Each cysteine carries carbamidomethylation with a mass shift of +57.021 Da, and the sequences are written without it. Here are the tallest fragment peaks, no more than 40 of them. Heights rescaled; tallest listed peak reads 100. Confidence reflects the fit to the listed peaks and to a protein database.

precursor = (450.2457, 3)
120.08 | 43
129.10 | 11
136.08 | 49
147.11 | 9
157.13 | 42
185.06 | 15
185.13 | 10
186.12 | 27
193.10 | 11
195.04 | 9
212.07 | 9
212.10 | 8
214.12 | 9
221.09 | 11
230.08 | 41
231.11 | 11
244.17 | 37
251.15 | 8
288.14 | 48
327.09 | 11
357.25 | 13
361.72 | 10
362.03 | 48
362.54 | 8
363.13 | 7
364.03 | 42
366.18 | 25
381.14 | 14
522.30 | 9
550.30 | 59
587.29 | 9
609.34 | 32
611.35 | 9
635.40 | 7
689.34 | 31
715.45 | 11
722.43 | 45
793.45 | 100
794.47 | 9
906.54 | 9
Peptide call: DNNVLAIDHLPK [firm, 99%]
PTMs: none | Chemical formula: C59H97N17O19 | Calculated monoisotopic mass: 1347.7147 Da | Error: +0.4 ppm | Matched intensity: 39% | Protein: Uncharacterized protein LOC113505716 (LOC113505716, A0A7E5WU11) | Residues whose order the peaks leave open: D1-N2, N3-V4, D8-H9
Fragment assignments: 129.10 y1-H2O; 147.11 y1; 212.07 b2-H2O; 230.08 b2; 244.17 y2; 327.09 b3-NH3; 357.25 y3; 361.72 y6^2+; 366.18 int(IDH); 609.34 y5; 722.43 y6; 793.45 y7; 906.54 y8

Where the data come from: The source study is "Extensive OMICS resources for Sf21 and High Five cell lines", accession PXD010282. Organisms in this study: Spodoptera frugiperda and Trichoplusia ni. Protease used: trypsin. Peaks come from MaxQuant's processed lists, in which most multiply charged fragments are given as 1+.